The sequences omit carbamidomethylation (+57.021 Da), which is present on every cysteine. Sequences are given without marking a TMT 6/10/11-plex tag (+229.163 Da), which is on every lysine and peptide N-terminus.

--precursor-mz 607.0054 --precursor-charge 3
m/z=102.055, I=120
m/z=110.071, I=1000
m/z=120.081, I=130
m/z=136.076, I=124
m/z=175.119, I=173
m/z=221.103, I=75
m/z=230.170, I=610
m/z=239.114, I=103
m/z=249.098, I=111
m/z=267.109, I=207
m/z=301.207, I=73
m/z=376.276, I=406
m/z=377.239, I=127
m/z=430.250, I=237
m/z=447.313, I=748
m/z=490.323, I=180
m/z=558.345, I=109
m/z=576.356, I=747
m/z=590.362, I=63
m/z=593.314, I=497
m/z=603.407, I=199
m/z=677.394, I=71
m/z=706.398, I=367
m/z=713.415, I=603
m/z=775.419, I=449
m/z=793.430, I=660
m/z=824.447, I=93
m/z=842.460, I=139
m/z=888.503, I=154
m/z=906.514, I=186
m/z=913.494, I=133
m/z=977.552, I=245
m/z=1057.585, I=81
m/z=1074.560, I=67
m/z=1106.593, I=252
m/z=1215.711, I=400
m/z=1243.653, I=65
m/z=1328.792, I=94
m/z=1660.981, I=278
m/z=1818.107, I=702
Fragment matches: 102.06: imm. E, 110.07: imm. H, 136.08: imm. Y, 230.17: tag ion, 239.11: int. EH-CO, 249.10: int. EH-H2O, 267.11: int. EH, 301.21: b1, 376.28: y1, 430.25: b2, 447.31: y2, 558.35: y3-H2O, 576.36: y3, 593.31: b3, 706.40: b4, 713.42: y4, 775.42: b5-H2O, 793.43: b5, 824.45: y5-H2O, 842.46: y5, 888.50: b6-H2O, 906.51: b6, 913.49: y6, 977.55: b7, 1106.59: b8, 1243.65: b9
Peptide: AEYISLAEHEAK, probability 0.99
Chemical formula: C76[13C]8H133N17[15N]2O25 | Precursor mass error: +0.8 ppm | Share of listed intensity explained: 76% | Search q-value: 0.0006 | Stretches of unproven order: none

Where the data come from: The biological material was derived from Homo sapiens. The sample: material: esophageal biopsy; multiplexed: Barrett's esophagus, paired adjacent normal and non-Barrett's control biopsies. For digestion, trypsin was used. What were the spectra measured on? Q Exactive HF-X. Where isotope peaks gave a fragment's charge, it was converted to its singly charged m/z.